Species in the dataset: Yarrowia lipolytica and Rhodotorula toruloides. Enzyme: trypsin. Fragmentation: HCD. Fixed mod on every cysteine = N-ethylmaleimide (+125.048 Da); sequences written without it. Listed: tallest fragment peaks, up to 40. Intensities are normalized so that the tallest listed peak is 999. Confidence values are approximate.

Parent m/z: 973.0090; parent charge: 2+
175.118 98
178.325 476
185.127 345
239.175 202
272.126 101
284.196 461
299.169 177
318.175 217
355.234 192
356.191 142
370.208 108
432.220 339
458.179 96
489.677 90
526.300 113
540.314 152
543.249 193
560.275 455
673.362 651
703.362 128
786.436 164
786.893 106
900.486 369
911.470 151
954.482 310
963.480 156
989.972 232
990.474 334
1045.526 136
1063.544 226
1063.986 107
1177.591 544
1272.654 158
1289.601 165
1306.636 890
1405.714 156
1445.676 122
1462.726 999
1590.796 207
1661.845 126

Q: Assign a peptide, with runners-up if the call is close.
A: IAVAQGVENYNILQNNGK
Certainty: 0.99
Lower-ranked matches: none in contention

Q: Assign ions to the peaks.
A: y13 at 1462.726 | y11 at 1306.636 | y6 at 673.362 | y10 at 1177.591 | b3 at 284.196 | y5 at 560.275 | y8 at 900.486 | b2 at 185.127 | y4 at 432.220 | y9 at 1063.544 | y3 at 318.175 | y14 at 1590.796 | y5-NH3 at 543.249 | b4 at 355.234 | VAQ internal at 299.169 | y11-NH3 at 1289.601 | y7 at 786.436 | b12 at 1272.654 | y12 at 1405.714 | b6 at 540.314 | LQN internal at 356.191 | b10 at 1045.526 | y12++ at 703.362 | y15 at 1661.845 | y13-NH3 at 1445.676 | AVAQ internal at 370.208 | y14-H2O++ at 786.893

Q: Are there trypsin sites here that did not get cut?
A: There are none.